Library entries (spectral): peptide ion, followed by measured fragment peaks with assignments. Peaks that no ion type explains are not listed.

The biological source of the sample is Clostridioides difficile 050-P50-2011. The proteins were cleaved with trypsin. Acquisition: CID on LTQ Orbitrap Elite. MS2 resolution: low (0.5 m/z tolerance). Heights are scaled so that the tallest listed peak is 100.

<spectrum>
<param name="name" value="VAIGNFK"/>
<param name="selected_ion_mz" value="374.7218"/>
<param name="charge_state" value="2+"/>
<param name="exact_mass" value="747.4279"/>
<mz>650.35 649.41 579.38 578.38 466.26 465.29 365.48 289.67 284.21 171.11 143.09 129.13</mz>
<i>3 15 21 100 3 21 40 6 5 28 11 2</i>
<annotation>"y6 isotope" "y6" "y5 isotope" "y5" "y4 isotope" "y4" "precursor-H2O++" "y5++" "b3" "b2" "a2" "y1-H2O"</annotation>
</spectrum>
Estimated confidence: 0.90

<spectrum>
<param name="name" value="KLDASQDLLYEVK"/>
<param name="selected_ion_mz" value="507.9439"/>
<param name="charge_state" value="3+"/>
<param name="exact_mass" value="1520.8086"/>
<mz>871.57 758.38 688.56 652.44 651.42 583.66 539.33 538.28 492.91 483.83 440.23 436.32 428.29 382.86 322.20</mz>
<i>24 41 17 15 63 14 24 100 90 32 18 60 15 22 14</i>
<annotation>"b8" "b7" "b12++ or y12-H2O++" "y5 isotope" "y5" "y10++" "y4 isotope" "y4" "b9++" "b9-H2O++" "y7++" "b8++" "b4" "y6++" "b6++"</annotation>
</spectrum>
Estimated confidence: 0.99

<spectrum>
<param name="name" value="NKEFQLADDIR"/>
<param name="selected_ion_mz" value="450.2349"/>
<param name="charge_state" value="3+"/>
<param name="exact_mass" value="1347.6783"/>
<mz>760.36 702.50 647.30 590.30 589.30 531.58 519.36 518.24 416.35 380.79 323.99 295.22</mz>
<i>16 32 23 16 80 14 21 100 76 85 42 20</i>
<annotation>"b6" "y6" "b5" "y5 isotope" "y5" "b9++" "y4 isotope" "y4" "b7++" "b6++" "b5++" "y5++"</annotation>
</spectrum>
Estimated confidence: 0.95